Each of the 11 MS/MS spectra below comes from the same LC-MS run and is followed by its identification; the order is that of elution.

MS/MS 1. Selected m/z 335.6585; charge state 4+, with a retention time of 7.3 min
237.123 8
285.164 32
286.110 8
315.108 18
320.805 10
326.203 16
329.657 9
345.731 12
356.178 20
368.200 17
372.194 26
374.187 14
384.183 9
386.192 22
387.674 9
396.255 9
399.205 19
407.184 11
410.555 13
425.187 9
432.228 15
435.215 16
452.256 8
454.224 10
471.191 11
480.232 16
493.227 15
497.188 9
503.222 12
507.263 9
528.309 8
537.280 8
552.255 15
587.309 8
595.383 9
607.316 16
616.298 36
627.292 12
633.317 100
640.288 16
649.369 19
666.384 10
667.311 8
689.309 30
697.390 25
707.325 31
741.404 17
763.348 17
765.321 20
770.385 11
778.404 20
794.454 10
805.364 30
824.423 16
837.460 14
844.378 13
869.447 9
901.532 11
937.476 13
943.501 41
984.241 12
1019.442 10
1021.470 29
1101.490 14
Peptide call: RQNPHHVHEW, fairly high
Modifications: none | Chemical formula: C59H82N22O15 | Mass error: -20.9 ppm | Observed mass: 1338.605 Da
Ions assigned:
237.123 8 ?
285.164 32 b2
286.110 8 ?
315.108 18 ?
320.805 10 ?
326.203 16 ?
329.657 9 ?
345.731 12 ?
356.178 20 ?
368.200 17 ?
372.194 26 ?
374.187 14 int. HHV
384.183 9 ?
386.192 22 ?
387.674 9 ?
396.255 9 ?
399.205 19 b3
407.184 11 ?
410.555 13 ?
425.187 9 ?
432.228 15 ?
435.215 16 b7^2+
452.256 8 ?
454.224 10 ?
471.191 11 y3
480.232 16 ?
493.227 15 ?
497.188 9 ?
503.222 12 ?
507.263 9 ?
528.309 8 ?
537.280 8 ?
552.255 15 y4-18
587.309 8 ?
595.383 9 ?
607.316 16 ?
616.298 36 b5-17
627.292 12 ?
633.317 100 b5
640.288 16 ?
649.369 19 ?
666.384 10 ?
667.311 8 ?
689.309 30 y5-18
697.390 25 ?
707.325 31 y5
741.404 17 ?
763.348 17 ?
765.321 20 ?
770.385 11 b6
778.404 20 ?
794.454 10 ?
805.364 30 ?
824.423 16 ?
837.460 14 ?
844.378 13 y6
869.447 9 b7
901.532 11 ?
937.476 13 ?
943.501 41 ?
984.241 12 ?
1019.442 10 ?
1021.470 29 ?
1101.490 14 ?

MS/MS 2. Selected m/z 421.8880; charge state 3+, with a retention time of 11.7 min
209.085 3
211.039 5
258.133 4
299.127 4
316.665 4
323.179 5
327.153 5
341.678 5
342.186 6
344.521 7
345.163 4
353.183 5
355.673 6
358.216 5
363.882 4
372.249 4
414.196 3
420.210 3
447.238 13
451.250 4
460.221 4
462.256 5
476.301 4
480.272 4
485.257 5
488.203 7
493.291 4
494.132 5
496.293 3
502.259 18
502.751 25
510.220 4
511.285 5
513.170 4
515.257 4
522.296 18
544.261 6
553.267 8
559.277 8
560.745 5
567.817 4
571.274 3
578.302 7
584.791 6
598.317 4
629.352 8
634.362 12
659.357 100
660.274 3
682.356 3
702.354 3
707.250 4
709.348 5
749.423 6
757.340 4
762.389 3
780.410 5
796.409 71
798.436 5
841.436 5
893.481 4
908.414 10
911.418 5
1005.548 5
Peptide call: EIQPHHARLY, high
Modifications: none | Chemical formula: C57H86N18O15 | Mass error: -7.8 ppm | Observed mass: 1262.642 Da
Ions assigned:
209.085 3 ?
211.039 5 ?
258.133 4 ?
299.127 4 ?
316.665 4 ?
323.179 5 ?
327.153 5 ?
341.678 5 ?
342.186 6 ?
344.521 7 ?
345.163 4 ?
353.183 5 b3-18
355.673 6 ?
358.216 5 ?
363.882 4 ?
372.249 4 ?
414.196 3 ?
420.210 3 ?
447.238 13 y7^2+
451.250 4 y3
460.221 4 ?
462.256 5 ?
476.301 4 ?
480.272 4 ?
485.257 5 b8^2+
488.203 7 ?
493.291 4 ?
494.132 5 ?
496.293 3 ?
502.259 18 int. HHAR
502.751 25 y8-17^2+
510.220 4 ?
511.285 5 y8^2+
513.170 4 ?
515.257 4 ?
522.296 18 y4
544.261 6 ?
553.267 8 ?
559.277 8 y9-17^2+
560.745 5 ?
567.817 4 y9^2+
571.274 3 ?
578.302 7 ?
584.791 6 ?
598.317 4 ?
629.352 8 ?
634.362 12 ?
659.357 100 y5
660.274 3 ?
682.356 3 ?
702.354 3 ?
707.250 4 ?
709.348 5 ?
749.423 6 ?
757.340 4 ?
762.389 3 ?
780.410 5 ?
796.409 71 y6
798.436 5 ?
841.436 5 ?
893.481 4 y7
908.414 10 ?
911.418 5 ?
1005.548 5 ?

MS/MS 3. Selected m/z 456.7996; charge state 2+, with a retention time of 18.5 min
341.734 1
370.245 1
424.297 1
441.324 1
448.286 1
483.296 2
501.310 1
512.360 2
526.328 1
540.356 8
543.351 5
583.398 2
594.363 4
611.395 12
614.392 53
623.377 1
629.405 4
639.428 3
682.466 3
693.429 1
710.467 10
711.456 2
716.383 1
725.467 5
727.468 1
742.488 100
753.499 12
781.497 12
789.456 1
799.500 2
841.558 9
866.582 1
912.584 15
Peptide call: AVKARLAAL, high
Modifications: none | Chemical formula: C41H77N13O10 | Mass error: -7.6 ppm | Observed mass: 911.585 Da
Ions assigned:
341.734 1 ?
370.245 1 b4
424.297 1 ?
441.324 1 ?
448.286 1 parent-17^2+
483.296 2 ?
501.310 1 ?
512.360 2 ?
526.328 1 b5
540.356 8 ?
543.351 5 y5
583.398 2 ?
594.363 4 ?
611.395 12 ?
614.392 53 y6
623.377 1 ?
629.405 4 ?
639.428 3 b6
682.466 3 a7
693.429 1 b7-17
710.467 10 b7
711.456 2 ?
716.383 1 ?
725.467 5 y7-17
727.468 1 ?
742.488 100 y7
753.499 12 a8
781.497 12 b8
789.456 1 ?
799.500 2 ?
841.558 9 y8
866.582 1 ?
912.584 15 parent

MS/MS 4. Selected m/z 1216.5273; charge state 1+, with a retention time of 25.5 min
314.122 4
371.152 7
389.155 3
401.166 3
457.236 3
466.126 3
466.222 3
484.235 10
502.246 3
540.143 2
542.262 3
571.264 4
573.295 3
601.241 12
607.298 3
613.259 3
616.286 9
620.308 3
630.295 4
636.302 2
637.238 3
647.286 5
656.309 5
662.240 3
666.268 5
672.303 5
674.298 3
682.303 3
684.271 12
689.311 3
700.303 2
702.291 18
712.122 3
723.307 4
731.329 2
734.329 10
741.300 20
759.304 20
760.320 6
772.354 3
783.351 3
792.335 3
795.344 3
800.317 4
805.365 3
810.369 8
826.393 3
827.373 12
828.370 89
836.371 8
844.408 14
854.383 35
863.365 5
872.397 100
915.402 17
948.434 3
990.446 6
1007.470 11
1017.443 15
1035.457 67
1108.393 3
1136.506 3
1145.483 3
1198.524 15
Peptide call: ATESPDTGLYY, high
Modifications: none | Chemical formula: C54H77N11O21 | Mass error: -7.8 ppm | Observed mass: 1215.520 Da
Ions assigned:
314.122 4 ?
371.152 7 int. PDTG
389.155 3 b4
401.166 3 int. SPDT
457.236 3 ?
466.126 3 ?
466.222 3 ?
484.235 10 int. PDTGL
502.246 3 ?
540.143 2 ?
542.262 3 ?
571.264 4 ?
573.295 3 ?
601.241 12 b6
607.298 3 ?
613.259 3 ?
616.286 9 y5
620.308 3 ?
630.295 4 ?
636.302 2 ?
637.238 3 ?
647.286 5 ?
656.309 5 ?
662.240 3 ?
666.268 5 ?
672.303 5 ?
674.298 3 a7
682.303 3 ?
684.271 12 b7-18
689.311 3 ?
700.303 2 ?
702.291 18 b7
712.122 3 ?
723.307 4 ?
731.329 2 y6
734.329 10 ?
741.300 20 b8-18
759.304 20 b8
760.320 6 b8 13C
772.354 3 ?
783.351 3 ?
792.335 3 ?
795.344 3 ?
800.317 4 ?
805.365 3 ?
810.369 8 y7-18
826.393 3 ?
827.373 12 ?
828.370 89 y7
836.371 8 ?
844.408 14 a9
854.383 35 b9-18
863.365 5 ?
872.397 100 b9
915.402 17 y8
948.434 3 ?
990.446 6 ?
1007.470 11 a10
1017.443 15 b10-18
1035.457 67 b10
1108.393 3 ?
1136.506 3 ?
1145.483 3 y10
1198.524 15 parent-18

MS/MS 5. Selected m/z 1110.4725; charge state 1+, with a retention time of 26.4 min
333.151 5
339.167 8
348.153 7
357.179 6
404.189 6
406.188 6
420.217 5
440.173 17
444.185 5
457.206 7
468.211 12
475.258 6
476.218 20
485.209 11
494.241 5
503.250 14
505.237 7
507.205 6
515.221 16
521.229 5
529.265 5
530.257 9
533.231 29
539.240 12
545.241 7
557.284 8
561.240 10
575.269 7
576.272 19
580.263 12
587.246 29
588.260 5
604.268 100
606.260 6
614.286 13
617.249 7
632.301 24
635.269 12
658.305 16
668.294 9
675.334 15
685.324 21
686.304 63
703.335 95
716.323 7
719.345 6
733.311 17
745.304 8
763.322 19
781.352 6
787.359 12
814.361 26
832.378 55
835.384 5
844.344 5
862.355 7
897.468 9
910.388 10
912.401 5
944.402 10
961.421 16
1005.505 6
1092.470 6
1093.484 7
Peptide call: AEFQGAVEEM, high
Modifications: none | Chemical formula: C47H71N11O18S | Mass error: -4.2 ppm | Observed mass: 1109.465 Da
Ions assigned:
333.151 5 int. FQG
339.167 8 ?
348.153 7 b3
357.179 6 int. GAVE
404.189 6 int. FQGA
406.188 6 ?
420.217 5 ?
440.173 17 ?
444.185 5 ?
457.206 7 ?
468.211 12 ?
475.258 6 ?
476.218 20 ?
485.209 11 ?
494.241 5 ?
503.250 14 ?
505.237 7 a5
507.205 6 y4
515.221 16 b5-18
521.229 5 ?
529.265 5 ?
530.257 9 ?
533.231 29 b5
539.240 12 ?
545.241 7 ?
557.284 8 ?
561.240 10 ?
575.269 7 ?
576.272 19 a6
580.263 12 ?
587.246 29 b6-17
588.260 5 ?
604.268 100 b6
606.260 6 ?
614.286 13 ?
617.249 7 y6-18
632.301 24 ?
635.269 12 y6
658.305 16 ?
668.294 9 ?
675.334 15 a7
685.324 21 b7-18
686.304 63 b7-17
703.335 95 b7
716.323 7 ?
719.345 6 ?
733.311 17 ?
745.304 8 y7-18
763.322 19 y7
781.352 6 ?
787.359 12 ?
814.361 26 b8-18
832.378 55 b8
835.384 5 ?
844.344 5 ?
862.355 7 ?
897.468 9 ?
910.388 10 y8
912.401 5 ?
944.402 10 b9-17
961.421 16 b9
1005.505 6 ?
1092.470 6 parent-18
1093.484 7 parent-18 13C

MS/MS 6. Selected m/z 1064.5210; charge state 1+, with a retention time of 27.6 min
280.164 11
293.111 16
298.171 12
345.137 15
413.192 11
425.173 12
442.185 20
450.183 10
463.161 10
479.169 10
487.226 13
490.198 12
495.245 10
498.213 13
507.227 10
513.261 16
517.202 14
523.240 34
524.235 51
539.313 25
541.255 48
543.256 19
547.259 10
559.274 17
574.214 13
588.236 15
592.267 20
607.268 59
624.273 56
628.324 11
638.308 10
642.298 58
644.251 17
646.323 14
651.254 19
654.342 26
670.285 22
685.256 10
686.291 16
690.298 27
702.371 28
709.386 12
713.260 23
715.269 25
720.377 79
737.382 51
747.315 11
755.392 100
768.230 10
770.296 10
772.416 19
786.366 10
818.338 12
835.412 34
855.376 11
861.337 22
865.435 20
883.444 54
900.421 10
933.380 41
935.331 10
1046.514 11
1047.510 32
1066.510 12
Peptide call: QTDPVTLQY, high
Modifications: none | Chemical formula: C47H73N11O17 | Mass error: -4.6 ppm | Observed mass: 1063.514 Da
Ions assigned:
280.164 11 int. PVT-18
293.111 16 ?
298.171 12 int. PVT
345.137 15 b3
413.192 11 int. TDPV
425.173 12 b4-17
442.185 20 b4
450.183 10 ?
463.161 10 ?
479.169 10 ?
487.226 13 ?
490.198 12 ?
495.245 10 ?
498.213 13 ?
507.227 10 y4-17
513.261 16 a5
517.202 14 ?
523.240 34 b5-18
524.235 51 b5-17
539.313 25 int. PVTLQ
541.255 48 b5
543.256 19 ?
547.259 10 ?
559.274 17 ?
574.214 13 ?
588.236 15 ?
592.267 20 ?
607.268 59 ?
624.273 56 ?
628.324 11 ?
638.308 10 ?
642.298 58 b6
644.251 17 ?
646.323 14 ?
651.254 19 ?
654.342 26 ?
670.285 22 ?
685.256 10 ?
686.291 16 ?
690.298 27 ?
702.371 28 y6-18
709.386 12 ?
713.260 23 ?
715.269 25 ?
720.377 79 y6
737.382 51 b7-18
747.315 11 ?
755.392 100 b7
768.230 10 ?
770.296 10 ?
772.416 19 ?
786.366 10 ?
818.338 12 ?
835.412 34 y7
855.376 11 ?
861.337 22 ?
865.435 20 b8-18
883.444 54 b8
900.421 10 ?
933.380 41 ?
935.331 10 ?
1046.514 11 parent-18
1047.510 32 parent-17
1066.510 12 ?

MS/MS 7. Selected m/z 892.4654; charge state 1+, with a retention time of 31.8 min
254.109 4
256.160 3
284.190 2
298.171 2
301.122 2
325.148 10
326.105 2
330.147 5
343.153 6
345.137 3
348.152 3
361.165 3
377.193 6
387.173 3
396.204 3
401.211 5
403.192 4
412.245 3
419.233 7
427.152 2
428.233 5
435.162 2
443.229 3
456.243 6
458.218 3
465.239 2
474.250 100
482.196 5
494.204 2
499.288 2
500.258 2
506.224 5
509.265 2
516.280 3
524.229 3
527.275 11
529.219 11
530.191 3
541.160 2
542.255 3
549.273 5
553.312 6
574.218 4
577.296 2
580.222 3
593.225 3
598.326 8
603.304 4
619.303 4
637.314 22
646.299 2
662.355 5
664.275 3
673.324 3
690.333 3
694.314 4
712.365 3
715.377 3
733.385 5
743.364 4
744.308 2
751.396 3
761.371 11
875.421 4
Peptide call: AALYPSSAL, high
Modifications: none | Chemical formula: C41H65N9O13 | Mass error: -13.5 ppm | Observed mass: 891.458 Da
Ions assigned:
254.109 4 ?
256.160 3 b3
284.190 2 ?
298.171 2 ?
301.122 2 ?
325.148 10 ?
326.105 2 ?
330.147 5 ?
343.153 6 int. PSSA
345.137 3 ?
348.152 3 int. YPS
361.165 3 ?
377.193 6 y4
387.173 3 ?
396.204 3 ?
401.211 5 b4-18
403.192 4 ?
412.245 3 ?
419.233 7 b4
427.152 2 ?
428.233 5 ?
435.162 2 ?
443.229 3 ?
456.243 6 y5-18
458.218 3 ?
465.239 2 ?
474.250 100 y5
482.196 5 ?
494.204 2 ?
499.288 2 ?
500.258 2 ?
506.224 5 ?
509.265 2 ?
516.280 3 b5
524.229 3 ?
527.275 11 ?
529.219 11 ?
530.191 3 ?
541.160 2 ?
542.255 3 ?
549.273 5 ?
553.312 6 ?
574.218 4 ?
577.296 2 ?
580.222 3 ?
593.225 3 ?
598.326 8 ?
603.304 4 b6
619.303 4 y6-18
637.314 22 y6
646.299 2 ?
662.355 5 ?
664.275 3 ?
673.324 3 ?
690.333 3 b7
694.314 4 ?
712.365 3 ?
715.377 3 ?
733.385 5 a8
743.364 4 b8-18
744.308 2 ?
751.396 3 ?
761.371 11 b8
875.421 4 parent-17

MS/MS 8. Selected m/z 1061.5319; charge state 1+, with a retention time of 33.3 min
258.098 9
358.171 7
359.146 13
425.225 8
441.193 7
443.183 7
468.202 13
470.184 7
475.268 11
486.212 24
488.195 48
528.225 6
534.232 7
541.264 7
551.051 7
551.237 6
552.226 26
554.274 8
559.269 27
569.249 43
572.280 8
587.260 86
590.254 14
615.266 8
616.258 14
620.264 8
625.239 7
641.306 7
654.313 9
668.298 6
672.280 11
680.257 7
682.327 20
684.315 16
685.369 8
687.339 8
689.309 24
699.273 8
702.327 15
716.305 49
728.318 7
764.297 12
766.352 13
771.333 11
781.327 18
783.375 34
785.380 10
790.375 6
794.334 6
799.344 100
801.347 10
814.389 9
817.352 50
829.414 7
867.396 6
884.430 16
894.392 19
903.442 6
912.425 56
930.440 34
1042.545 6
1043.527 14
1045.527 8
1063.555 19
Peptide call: TEQEVETIL, high
Modifications: none | Chemical formula: C45H76N10O19 | Mass error: -4.0 ppm | Observed mass: 1060.525 Da
Ions assigned:
258.098 9 ?
358.171 7 ?
359.146 13 b3
425.225 8 ?
441.193 7 ?
443.183 7 ?
468.202 13 ?
470.184 7 b4-18
475.268 11 y4
486.212 24 int. EQEV
488.195 48 b4
528.225 6 ?
534.232 7 ?
541.264 7 ?
551.051 7 ?
551.237 6 ?
552.226 26 ?
554.274 8 ?
559.269 27 a5
569.249 43 b5-18
572.280 8 ?
587.260 86 b5
590.254 14 ?
615.266 8 ?
616.258 14 ?
620.264 8 ?
625.239 7 ?
641.306 7 ?
654.313 9 ?
668.298 6 ?
672.280 11 ?
680.257 7 ?
682.327 20 ?
684.315 16 ?
685.369 8 y6-18
687.339 8 ?
689.309 24 ?
699.273 8 b6-17
702.327 15 ?
716.305 49 b6
728.318 7 ?
764.297 12 ?
766.352 13 ?
771.333 11 ?
781.327 18 ?
783.375 34 ?
785.380 10 ?
790.375 6 ?
794.334 6 ?
799.344 100 b7-18
801.347 10 ?
814.389 9 ?
817.352 50 b7
829.414 7 ?
867.396 6 ?
884.430 16 ?
894.392 19 ?
903.442 6 ?
912.425 56 b8-18
930.440 34 b8
1042.545 6 ?
1043.527 14 parent-18
1045.527 8 ?
1063.555 19 ?

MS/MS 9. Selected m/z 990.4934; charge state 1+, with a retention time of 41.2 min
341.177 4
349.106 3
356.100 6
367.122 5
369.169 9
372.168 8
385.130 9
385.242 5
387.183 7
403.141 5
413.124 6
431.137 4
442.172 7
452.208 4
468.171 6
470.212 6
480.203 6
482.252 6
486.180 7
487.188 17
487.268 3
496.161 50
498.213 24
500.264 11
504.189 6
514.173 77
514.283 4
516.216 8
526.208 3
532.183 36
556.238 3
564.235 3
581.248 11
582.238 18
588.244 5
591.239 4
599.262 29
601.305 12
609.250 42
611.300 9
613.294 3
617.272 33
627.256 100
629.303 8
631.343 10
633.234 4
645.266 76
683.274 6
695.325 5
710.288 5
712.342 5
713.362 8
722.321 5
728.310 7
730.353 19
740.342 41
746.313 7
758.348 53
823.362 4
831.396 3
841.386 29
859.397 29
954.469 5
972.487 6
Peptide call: EEDGTIITL, high
Modifications: none | Chemical formula: C42H71N9O18 | Mass error: -5.6 ppm | Observed mass: 989.486 Da
Ions assigned:
341.177 4 ?
349.106 3 ?
356.100 6 ?
367.122 5 ?
369.169 9 ?
372.168 8 ?
385.130 9 ?
385.242 5 int. GTII
387.183 7 int. DGTI
403.141 5 a4
413.124 6 b4-18
431.137 4 b4
442.172 7 ?
452.208 4 ?
468.171 6 ?
470.212 6 ?
480.203 6 ?
482.252 6 ?
486.180 7 ?
487.188 17 ?
487.268 3 ?
496.161 50 ?
498.213 24 ?
500.264 11 ?
504.189 6 a5
514.173 77 b5-18
514.283 4 ?
516.216 8 ?
526.208 3 ?
532.183 36 b5
556.238 3 ?
564.235 3 ?
581.248 11 ?
582.238 18 ?
588.244 5 ?
591.239 4 ?
599.262 29 ?
601.305 12 ?
609.250 42 ?
611.300 9 ?
613.294 3 ?
617.272 33 a6
627.256 100 b6-18
629.303 8 ?
631.343 10 ?
633.234 4 ?
645.266 76 b6
683.274 6 ?
695.325 5 ?
710.288 5 ?
712.342 5 ?
713.362 8 ?
722.321 5 ?
728.310 7 ?
730.353 19 a7
740.342 41 b7-18
746.313 7 ?
758.348 53 b7
823.362 4 ?
831.396 3 a8
841.386 29 b8-18
859.397 29 b8
954.469 5 ?
972.487 6 parent-18

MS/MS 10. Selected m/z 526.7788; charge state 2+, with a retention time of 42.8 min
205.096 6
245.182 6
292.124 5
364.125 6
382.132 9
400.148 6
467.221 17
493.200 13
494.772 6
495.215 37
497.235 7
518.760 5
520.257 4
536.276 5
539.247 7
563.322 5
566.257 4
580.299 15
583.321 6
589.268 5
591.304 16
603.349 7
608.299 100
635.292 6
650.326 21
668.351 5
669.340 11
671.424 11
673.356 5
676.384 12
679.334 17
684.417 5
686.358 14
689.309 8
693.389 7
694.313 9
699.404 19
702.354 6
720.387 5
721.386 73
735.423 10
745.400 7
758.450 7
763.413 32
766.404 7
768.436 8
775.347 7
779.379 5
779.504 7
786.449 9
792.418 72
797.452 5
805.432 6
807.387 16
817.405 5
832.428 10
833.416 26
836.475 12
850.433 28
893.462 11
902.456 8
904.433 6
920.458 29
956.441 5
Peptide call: HEDIIIAEL, high
Modifications: none | Chemical formula: C47H77N11O16 | Mass error: -11.3 ppm | Observed mass: 1051.543 Da
Ions assigned:
205.096 6 ?
245.182 6 ?
292.124 5 ?
364.125 6 b3-18
382.132 9 b3
400.148 6 ?
467.221 17 a4
493.200 13 ?
494.772 6 ?
495.215 37 b4
497.235 7 ?
518.760 5 ?
520.257 4 ?
536.276 5 ?
539.247 7 ?
563.322 5 ?
566.257 4 ?
580.299 15 a5
583.321 6 ?
589.268 5 ?
591.304 16 ?
603.349 7 ?
608.299 100 b5
635.292 6 ?
650.326 21 ?
668.351 5 ?
669.340 11 ?
671.424 11 y6
673.356 5 ?
676.384 12 ?
679.334 17 ?
684.417 5 ?
686.358 14 ?
689.309 8 ?
693.389 7 a6
694.313 9 ?
699.404 19 ?
702.354 6 ?
720.387 5 ?
721.386 73 b6
735.423 10 ?
745.400 7 ?
758.450 7 ?
763.413 32 ?
766.404 7 ?
768.436 8 y7-18
775.347 7 ?
779.379 5 ?
779.504 7 ?
786.449 9 y7
792.418 72 b7
797.452 5 ?
805.432 6 ?
807.387 16 ?
817.405 5 ?
832.428 10 ?
833.416 26 ?
836.475 12 ?
850.433 28 ?
893.462 11 ?
902.456 8 ?
904.433 6 ?
920.458 29 ?
956.441 5 ?

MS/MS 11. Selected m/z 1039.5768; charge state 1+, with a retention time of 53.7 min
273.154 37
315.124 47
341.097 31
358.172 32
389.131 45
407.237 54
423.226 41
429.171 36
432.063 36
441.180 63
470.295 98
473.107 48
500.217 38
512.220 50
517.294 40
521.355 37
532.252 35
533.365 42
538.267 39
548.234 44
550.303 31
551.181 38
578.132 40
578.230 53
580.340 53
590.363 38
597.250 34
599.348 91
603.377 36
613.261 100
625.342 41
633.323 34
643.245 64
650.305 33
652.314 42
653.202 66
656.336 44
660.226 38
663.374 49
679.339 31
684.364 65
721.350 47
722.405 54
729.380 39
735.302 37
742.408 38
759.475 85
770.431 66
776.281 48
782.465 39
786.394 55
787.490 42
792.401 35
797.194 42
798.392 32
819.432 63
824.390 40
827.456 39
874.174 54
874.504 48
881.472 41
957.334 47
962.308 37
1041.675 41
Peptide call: KLIDFGLSF, fairly high
Modifications: none | Chemical formula: C51H78N10O13 | Mass error: -5.3 ppm | Observed mass: 1038.570 Da
Ions assigned:
273.154 37 ?
315.124 47 ?
341.097 31 ?
358.172 32 ?
389.131 45 ?
407.237 54 ?
423.226 41 y4
429.171 36 ?
432.063 36 ?
441.180 63 ?
470.295 98 b4
473.107 48 ?
500.217 38 ?
512.220 50 ?
517.294 40 ?
521.355 37 ?
532.252 35 ?
533.365 42 ?
538.267 39 ?
548.234 44 ?
550.303 31 ?
551.181 38 ?
578.132 40 ?
578.230 53 ?
580.340 53 ?
590.363 38 ?
597.250 34 ?
599.348 91 b5-18
603.377 36 ?
613.261 100 ?
625.342 41 ?
633.323 34 ?
643.245 64 ?
650.305 33 ?
652.314 42 ?
653.202 66 ?
656.336 44 ?
660.226 38 ?
663.374 49 ?
679.339 31 ?
684.364 65 ?
721.350 47 ?
722.405 54 ?
729.380 39 ?
735.302 37 ?
742.408 38 ?
759.475 85 a7
770.431 66 b7-17
776.281 48 ?
782.465 39 ?
786.394 55 ?
787.490 42 b7
792.401 35 ?
797.194 42 ?
798.392 32 y7
819.432 63 ?
824.390 40 ?
827.456 39 ?
874.174 54 ?
874.504 48 b8
881.472 41 ?
957.334 47 ?
962.308 37 ?
1041.675 41 ?

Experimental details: The sample was prepared from Homo sapiens. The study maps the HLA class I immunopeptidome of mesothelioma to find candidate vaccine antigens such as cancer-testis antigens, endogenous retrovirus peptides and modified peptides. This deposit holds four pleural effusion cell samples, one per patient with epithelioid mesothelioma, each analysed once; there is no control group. Conditions of this sample: material: pleural effusion cells; clinical group: epithelioid malignant pleural mesothelioma; extract: HLA class I peptides (W6/32 immunoprecipitation). The experiment did not involve protease digestion of the sample. Mass spectrometer used: Bruker Daltonics timsTOF series.